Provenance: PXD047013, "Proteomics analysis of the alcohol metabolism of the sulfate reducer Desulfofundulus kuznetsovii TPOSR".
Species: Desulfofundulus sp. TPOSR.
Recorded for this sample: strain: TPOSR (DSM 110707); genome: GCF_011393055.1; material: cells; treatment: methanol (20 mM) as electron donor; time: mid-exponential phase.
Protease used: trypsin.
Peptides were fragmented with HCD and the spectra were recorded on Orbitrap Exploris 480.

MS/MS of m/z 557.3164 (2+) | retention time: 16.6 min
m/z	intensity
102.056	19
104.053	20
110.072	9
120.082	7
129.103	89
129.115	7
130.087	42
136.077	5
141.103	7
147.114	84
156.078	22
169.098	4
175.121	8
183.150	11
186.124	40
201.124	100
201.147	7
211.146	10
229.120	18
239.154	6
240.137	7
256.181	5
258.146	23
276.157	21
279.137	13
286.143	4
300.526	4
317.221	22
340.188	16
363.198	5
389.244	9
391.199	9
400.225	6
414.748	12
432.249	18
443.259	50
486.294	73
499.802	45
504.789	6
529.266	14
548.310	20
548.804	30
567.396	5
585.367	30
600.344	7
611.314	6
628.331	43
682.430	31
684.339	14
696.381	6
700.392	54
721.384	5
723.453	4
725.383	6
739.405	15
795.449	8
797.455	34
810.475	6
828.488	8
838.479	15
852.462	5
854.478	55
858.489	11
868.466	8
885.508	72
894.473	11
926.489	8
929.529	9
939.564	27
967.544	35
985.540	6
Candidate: DLGKDVPLEK
Match probability: 99%
Next best: none found
Chemical formula: C49H84N12O17 | Theoretical neutral mass: 1112.6077 Da | Explained intensity: 67% | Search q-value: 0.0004 | Neutral mass: 1112.618 Da
Peak identities:
147.114 → y1+
276.157 → y2+
389.244 → y3+
486.294 → y4+
585.367 → y5+
700.392 → y6+
828.488 → y7+
414.748 → y7++
885.508 → y8+
443.259 → y8++
499.802 → y9++
229.120 → b2+
286.143 → b3+
529.266 → b5+
628.331 → b6+
725.383 → b7+
363.198 → b7++
838.479 → b8+
129.103 → y1-H2O+
130.087 → y1-NH3+
810.475 → y7-H2O+
611.314 → b6-NH3+
201.124 → a2+
258.146 → a3+
548.310 → parent-H2O++
548.804 → parent-NH3++
183.150 → internal PL-CO
186.124 → internal GK
211.146 → internal PL
340.188 → internal PLE
400.225 → internal GKDV
102.056 → imm. E